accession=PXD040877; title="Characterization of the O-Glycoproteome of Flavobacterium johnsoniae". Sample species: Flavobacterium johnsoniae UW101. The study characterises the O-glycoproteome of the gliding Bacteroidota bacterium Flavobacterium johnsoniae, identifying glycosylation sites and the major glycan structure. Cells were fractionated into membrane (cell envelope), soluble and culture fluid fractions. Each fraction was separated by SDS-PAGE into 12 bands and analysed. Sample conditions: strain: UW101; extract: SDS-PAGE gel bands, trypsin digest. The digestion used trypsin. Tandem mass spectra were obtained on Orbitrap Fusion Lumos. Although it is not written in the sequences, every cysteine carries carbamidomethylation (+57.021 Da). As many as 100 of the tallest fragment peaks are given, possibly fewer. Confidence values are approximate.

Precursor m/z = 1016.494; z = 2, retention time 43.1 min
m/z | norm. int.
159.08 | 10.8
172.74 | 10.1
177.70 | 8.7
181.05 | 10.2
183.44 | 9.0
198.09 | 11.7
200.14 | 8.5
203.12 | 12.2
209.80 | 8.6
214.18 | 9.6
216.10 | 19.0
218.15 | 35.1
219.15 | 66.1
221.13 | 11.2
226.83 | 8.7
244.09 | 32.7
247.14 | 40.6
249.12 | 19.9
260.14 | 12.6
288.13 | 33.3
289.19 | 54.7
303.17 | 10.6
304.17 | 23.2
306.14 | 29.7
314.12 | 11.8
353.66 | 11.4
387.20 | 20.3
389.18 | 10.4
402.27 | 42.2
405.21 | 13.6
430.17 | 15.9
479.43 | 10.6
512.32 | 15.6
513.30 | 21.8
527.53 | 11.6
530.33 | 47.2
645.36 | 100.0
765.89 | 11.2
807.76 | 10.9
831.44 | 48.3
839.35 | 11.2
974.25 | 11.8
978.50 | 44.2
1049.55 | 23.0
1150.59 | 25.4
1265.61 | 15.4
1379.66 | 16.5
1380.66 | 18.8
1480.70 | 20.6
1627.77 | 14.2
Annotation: 218.15 y2 | 289.19 y3 | 402.27 y4 | 530.33 y5 | 645.36 y6 | 831.44 y7 | 978.50 y8 | 1049.55 y9 | 1150.59 y10 | 1265.61 y11 | 1379.66 y12 | 1480.70 y13 | 1627.77 y14 | 247.14 b2 | 304.17 b3 | 405.21 b4 | 200.14 y2-18 | 513.30 y5-17 | 387.20 b4-18 | 219.15 a2 | 159.08 internal GT | 198.09 internal TN-18 | 216.10 internal TN | 221.13 internal TF-28 | 244.09 internal N[Deamidated]Q | 249.12 internal TF | 288.13 internal FGT-18 | 306.14 internal FGT | 430.17 internal WN[Deamidated]Q | 1380.66 y12 isotope
Likeliest peptide: VFGTFTNDTAFWN[Deamidated]QIAAK
Match confidence: 0.99
PTMs: deamidation on N13
Monoisotopic mass: 2030.9738 Da
Explained intensity: 80%
Protein's organism: Flavobacterium johnsoniae
Measured neutral mass: 2030.973 Da
Order not fixed by the main ion series: V1-F2, A17-K18